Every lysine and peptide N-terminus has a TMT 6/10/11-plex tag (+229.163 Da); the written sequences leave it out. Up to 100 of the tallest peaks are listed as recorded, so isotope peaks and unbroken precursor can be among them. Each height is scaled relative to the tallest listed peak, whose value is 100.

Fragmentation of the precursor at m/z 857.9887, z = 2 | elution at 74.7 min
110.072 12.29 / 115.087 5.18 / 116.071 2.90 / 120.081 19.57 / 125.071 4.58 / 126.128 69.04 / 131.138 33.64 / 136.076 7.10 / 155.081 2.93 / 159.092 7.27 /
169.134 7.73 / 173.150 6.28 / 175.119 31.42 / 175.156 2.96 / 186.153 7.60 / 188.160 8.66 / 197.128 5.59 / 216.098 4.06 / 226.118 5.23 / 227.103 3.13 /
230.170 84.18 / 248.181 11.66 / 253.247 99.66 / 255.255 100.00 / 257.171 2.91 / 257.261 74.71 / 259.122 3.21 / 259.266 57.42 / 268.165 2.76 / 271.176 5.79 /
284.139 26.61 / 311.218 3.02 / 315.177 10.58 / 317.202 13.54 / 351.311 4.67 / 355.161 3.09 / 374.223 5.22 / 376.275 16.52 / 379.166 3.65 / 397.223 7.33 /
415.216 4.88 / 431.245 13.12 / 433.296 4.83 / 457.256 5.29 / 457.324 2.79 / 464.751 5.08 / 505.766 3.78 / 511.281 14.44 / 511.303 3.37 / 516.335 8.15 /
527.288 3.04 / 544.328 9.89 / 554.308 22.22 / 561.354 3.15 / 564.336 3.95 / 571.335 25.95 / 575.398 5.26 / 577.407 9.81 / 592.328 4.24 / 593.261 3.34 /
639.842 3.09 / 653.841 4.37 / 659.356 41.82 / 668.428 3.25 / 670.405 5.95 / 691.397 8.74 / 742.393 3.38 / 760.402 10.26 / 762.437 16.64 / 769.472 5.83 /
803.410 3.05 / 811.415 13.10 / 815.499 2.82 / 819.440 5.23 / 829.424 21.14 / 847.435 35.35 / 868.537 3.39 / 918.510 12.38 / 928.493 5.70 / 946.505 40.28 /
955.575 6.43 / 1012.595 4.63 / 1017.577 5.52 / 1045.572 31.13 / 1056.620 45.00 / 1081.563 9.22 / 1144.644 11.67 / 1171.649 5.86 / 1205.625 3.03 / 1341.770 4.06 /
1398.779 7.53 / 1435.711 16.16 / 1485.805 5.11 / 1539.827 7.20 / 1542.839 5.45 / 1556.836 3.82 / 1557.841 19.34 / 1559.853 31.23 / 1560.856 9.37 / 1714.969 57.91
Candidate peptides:
* SGGLDTSVVVPWLR, 99%
PTMs: only the fixed ones
Calculated mass: 1713.9617 Da
Explained intensity: 48%
Cleavages seen: 11 of 13
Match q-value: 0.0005
Protein match: argininosuccinate synthase (KIW84_054050, A0A9D4WWL8)
Observed mass: 1713.963 Da
Cleavage: one end was not made by the enzyme
Order not shown by the fragments: P11-L13
Fragment ions:
126.128  reporter ion
131.138  reporter ion
159.092  Imm-W
175.119  y1
230.170  tag ion
271.176  y2-NH3
317.202  b1
374.223  b2
397.223  internal PWL
431.245  b3
457.256  y3-NH3
516.335  a4
544.328  b4
554.308  y4-NH3
571.335  y4
659.356  b5
670.405  y5
742.393  b6-H2O
760.402  b6
769.472  y6
819.440  a7
829.424  b7-H2O
847.435  b7
868.537  y7
918.510  a8
928.493  b8-H2O
946.505  b8
955.575  y8
1017.577  a9
1045.572  b9
1056.620  y9
1144.644  b10
1171.649  y10
1398.779  y13
1714.969  prec

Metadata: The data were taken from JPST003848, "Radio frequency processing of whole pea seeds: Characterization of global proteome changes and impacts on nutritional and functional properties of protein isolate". The sample is from Lathyrus oleraceus subsp. oleraceus. Sample conditions: material: seed protein isolate. Digest: trypsin. What were the spectra measured on? Q Exactive.